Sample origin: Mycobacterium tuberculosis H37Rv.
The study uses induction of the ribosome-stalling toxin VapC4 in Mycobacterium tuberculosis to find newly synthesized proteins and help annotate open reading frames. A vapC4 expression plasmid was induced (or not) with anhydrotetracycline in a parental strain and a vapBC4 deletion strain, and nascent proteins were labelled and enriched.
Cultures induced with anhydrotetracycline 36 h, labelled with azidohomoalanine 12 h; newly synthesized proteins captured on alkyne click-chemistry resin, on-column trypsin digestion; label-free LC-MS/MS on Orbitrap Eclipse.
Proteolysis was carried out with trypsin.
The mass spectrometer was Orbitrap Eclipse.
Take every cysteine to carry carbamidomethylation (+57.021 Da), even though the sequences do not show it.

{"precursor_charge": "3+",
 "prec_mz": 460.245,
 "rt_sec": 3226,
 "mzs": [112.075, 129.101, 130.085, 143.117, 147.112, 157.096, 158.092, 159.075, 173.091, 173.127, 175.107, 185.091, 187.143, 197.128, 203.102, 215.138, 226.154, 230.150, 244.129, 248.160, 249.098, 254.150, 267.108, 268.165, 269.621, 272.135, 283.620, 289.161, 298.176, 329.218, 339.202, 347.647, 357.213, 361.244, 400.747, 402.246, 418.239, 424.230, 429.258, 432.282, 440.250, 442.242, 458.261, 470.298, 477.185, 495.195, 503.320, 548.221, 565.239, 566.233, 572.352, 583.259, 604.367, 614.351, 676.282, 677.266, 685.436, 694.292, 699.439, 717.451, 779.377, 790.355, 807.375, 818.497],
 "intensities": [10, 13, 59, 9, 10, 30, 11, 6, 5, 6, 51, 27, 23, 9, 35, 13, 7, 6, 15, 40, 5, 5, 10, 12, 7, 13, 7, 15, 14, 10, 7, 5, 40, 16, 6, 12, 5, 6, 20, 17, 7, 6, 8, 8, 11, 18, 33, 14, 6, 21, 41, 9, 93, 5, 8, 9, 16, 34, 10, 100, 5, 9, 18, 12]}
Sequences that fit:
1) EHNNAQLIGIGGR, very high
Modified residues: none
Chemical formula: C57H95N21O19
Calculated mass: 1377.7113 Da
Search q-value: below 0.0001
Species: Mycobacterium tuberculosis
Observed mass: 1377.713 Da
Order not shown by the fragments: E1-H2, I8-G9, G11-R13
Ion assignments: 158.092: y1-NH3 | 249.098: b2-H2O | 267.108: b2 | 272.135: y3-NH3 | 283.620: b5++ | 289.161: y3 | 347.647: b6++ | 402.246: y4 | 442.242: y5-NH3 | 477.185: b4-H2O | 495.195: b4 | 548.221: b5-H2O | 566.233: b5 | 572.352: y6 | 676.282: b6-H2O | 677.266: b6-NH3 | 685.436: y7 | 694.292: b6 | 779.377: a7 | 790.355: b7-NH3 | 807.375: b7